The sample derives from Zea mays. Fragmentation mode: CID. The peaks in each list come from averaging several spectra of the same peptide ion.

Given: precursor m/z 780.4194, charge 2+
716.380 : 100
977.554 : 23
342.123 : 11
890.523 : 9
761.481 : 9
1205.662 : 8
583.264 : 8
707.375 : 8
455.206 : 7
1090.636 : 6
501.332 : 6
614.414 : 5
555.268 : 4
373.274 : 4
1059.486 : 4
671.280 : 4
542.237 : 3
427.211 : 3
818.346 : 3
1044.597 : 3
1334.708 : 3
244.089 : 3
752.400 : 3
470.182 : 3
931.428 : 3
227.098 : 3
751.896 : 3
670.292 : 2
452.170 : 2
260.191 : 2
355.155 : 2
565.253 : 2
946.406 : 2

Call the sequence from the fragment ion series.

The 2+ precursor at m/z 780.4194 corresponds to a neutral mass of 1558.824 Da.

y fragments, read from the C-terminus, starting with one water and one proton (19.018):
y2 260.191: +241.173 = a gap, perhaps K + L/I
y3 373.274: +113.083 = L/I
y4 501.332: +128.058 = Q
y5 614.414: +113.082 = L/I
y6 761.481: +147.067 = F
y7 890.523: +129.042 = E
y8 977.554: +87.031 = S
y9 1090.636: +113.082 = L/I
y10 1205.662: +115.026 = D
y11 1334.708: +129.046 = E
Last y ion to MH+: 225.12 = a gap, perhaps P + Q

With a proton (1.007) as the starting point, the b ladder from the N-terminus reads:
b(n) 355.155: +354.148 = a gap of unknown composition
b(n) 470.182: +115.027 = D
b(n) 583.264: +113.082 = L/I
b(n) 670.292: +87.028 = S
b(n) 946.406: +276.114 = a gap, perhaps E + F
b(n) 1059.486: +113.080 = L/I

So far the sequence reads [225.12 Da]EDLSEFLQL[241.173 Da], with masses in place of the unread parts. I and L are not distinguished.

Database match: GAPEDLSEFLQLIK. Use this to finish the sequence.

Gap 225.12 -> GAP (225.111)
Gap 241.173 -> IK (241.179)
The whole peptide comes to 1558.824 Da, against 1558.824 measured.

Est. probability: 0.99
Fragment ions:
ion	m/z
y2	260.191
y3	373.274
y4	501.332
y5	614.414
y6	761.481
y7	890.523
y8	977.554
y9	1090.636
y10	1205.662
y11	1334.708
y12++	716.380
y13++	751.896
b4	355.155
b5	470.182
b6	583.264
b7	670.292
b9	946.406
b10	1059.486
y12-H2O++	707.375
b5-H2O	452.170
b6-H2O	565.253
a6	555.268
PE internal	227.098
PED internal	342.123
PEDL internal	455.206
PEDLS internal	542.237
PEDLSE internal	671.280
y13++ isotope	752.400